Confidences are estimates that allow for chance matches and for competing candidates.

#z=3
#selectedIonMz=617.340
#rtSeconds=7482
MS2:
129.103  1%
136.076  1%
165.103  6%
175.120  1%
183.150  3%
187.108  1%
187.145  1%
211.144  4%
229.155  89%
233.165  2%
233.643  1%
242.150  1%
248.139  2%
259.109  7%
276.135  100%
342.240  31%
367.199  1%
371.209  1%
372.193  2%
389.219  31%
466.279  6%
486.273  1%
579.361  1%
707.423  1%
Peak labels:
mz,ion
175.120,y1
466.279,y4
233.643,y4^2+
579.361,y5
707.423,y6
187.108,b2
Top hit: SVLQAAAAAAASMQLPPPR
Chance of being right: 0.90
PTMs: none; Formula: C80H136N24O24S; Calculated mass: 1848.9880 Da; Backbone bonds with an ion: 5 of 18; Protein match: TOX high mobility group box family member 4 (Tox4, Q8BU11); Precursor neutral mass: 1848.998 Da; Order not shown by the fragments: S1-V2, L3-M13

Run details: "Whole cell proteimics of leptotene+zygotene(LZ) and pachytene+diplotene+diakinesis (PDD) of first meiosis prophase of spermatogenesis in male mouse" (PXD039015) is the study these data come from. Sample origin: Mus musculus. Proteolysis was carried out with trypsin. Run on Q Exactive Plus, fragmented with HCD.